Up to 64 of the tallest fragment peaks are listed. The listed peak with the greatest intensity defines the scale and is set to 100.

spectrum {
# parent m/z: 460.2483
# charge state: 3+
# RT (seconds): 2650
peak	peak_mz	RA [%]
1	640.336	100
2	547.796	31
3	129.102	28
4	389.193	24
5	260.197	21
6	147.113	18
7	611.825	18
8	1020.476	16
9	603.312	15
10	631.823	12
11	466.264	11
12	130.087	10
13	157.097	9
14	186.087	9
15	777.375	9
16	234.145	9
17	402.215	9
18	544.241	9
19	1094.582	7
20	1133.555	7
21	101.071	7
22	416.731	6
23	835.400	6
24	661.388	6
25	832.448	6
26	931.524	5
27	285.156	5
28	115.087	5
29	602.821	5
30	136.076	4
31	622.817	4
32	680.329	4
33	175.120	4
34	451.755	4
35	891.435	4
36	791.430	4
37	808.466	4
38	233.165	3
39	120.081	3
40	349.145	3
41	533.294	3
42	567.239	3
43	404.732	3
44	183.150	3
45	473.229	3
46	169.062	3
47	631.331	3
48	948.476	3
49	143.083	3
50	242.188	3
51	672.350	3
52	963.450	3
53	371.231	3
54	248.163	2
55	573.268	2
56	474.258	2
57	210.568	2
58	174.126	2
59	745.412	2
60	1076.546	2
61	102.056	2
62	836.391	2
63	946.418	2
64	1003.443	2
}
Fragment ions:
ion	m/z
y1 +K	147.113
y2 +L	260.197
y7	832.448
y7^2+	416.731
y8 +V	931.524
y8^2+	466.264
y9 +Y	1094.582
y9^2+	547.796
y10^2+ +Q	611.825
y11^2+ +G	640.336
b2 +VG	157.097
b3 +Q	285.156
y1-NH3	130.087
y2-H2O	242.188
y3-H2O	371.231
y10-H2O^2+	602.821
y10-NH3^2+	603.312
y11-H2O^2+	631.331
y11-NH3^2+	631.823
a2	129.102
internal GQ	186.087
immonium Q	101.071
immonium E	102.056
immonium Y	136.076
Matches:
#1 VGQYVSRAEELK: 99%
Chemical formula: C60H99N17O20; Calculated monoisotopic mass: 1377.7252 Da; Precursor mass error: -1.6 ppm; Share of listed intensity explained: 64%; Taxon: Homo sapiens; Measured neutral mass: 1377.723 Da; Order not fixed by the main ion series: S6-E10

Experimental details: Biological source: Homo sapiens. Conditions of this sample: material: cultured breast cancer cells. The digesting enzyme was trypsin. Note that fragmentation was by HCD.